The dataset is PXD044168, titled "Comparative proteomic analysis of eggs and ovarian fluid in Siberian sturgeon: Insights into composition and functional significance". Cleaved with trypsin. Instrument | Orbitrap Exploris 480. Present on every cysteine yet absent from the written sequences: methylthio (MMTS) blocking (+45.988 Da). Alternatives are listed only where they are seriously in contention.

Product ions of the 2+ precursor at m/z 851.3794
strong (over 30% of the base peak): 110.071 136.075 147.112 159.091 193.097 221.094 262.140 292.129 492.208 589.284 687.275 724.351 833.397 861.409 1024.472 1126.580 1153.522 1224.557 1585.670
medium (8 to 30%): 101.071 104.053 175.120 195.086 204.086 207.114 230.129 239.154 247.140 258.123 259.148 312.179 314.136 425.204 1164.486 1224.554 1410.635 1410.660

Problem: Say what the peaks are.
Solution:
- 110.071: immonium H
- 136.075: immonium Y
- 147.112: y_1
- 159.091: immonium W
- 193.097: a_2
- 221.094: b_2
- 230.129: internal AW-CO
- 258.123: internal AW
- 262.140: y_2
- 292.129: b_3
- 425.204: y_3
- 724.351: y_6
- 861.409: y_7
- 1024.472: y_8
- 1153.522: y_9
- 1164.486: b_10
- 1224.554: y_10
- 1410.635: y_11

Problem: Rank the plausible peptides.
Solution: GYAWAEYHADIYDK, 99%

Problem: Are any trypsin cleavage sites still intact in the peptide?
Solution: No.

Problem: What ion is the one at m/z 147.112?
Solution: At m/z 147.112 the ion is y_1, which denotes the last residue (K), charge 1+.

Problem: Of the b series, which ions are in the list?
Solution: b2, b3 and b10.

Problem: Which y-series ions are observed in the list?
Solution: y1, y2, y3, y6, y7, y8, y9, y10 and y11.